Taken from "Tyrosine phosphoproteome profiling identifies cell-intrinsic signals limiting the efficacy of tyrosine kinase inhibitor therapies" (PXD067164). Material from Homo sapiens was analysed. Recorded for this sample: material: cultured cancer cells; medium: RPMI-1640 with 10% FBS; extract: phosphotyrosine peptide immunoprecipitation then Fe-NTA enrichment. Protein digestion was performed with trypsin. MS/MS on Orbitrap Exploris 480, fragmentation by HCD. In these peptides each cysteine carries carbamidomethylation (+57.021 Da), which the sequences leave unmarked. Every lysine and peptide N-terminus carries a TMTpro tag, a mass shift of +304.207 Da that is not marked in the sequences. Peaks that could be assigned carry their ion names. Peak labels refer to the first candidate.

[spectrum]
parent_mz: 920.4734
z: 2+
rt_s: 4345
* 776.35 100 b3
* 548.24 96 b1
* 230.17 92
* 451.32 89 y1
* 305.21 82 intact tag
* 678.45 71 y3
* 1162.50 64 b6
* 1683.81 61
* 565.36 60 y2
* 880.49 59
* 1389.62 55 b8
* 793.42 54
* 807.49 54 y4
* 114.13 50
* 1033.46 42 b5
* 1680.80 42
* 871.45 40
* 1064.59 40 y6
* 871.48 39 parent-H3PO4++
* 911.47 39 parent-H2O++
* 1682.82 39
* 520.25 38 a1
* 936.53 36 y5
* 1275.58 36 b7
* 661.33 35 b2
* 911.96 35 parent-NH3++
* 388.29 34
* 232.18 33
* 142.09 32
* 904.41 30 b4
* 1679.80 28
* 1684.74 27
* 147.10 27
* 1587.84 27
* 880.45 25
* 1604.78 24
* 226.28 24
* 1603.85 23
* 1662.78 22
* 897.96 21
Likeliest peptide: Y[Phospho]IDQEELNK 99%
Calculated monoisotopic mass: 1838.9312 Da
Order not fixed by the main ion series: none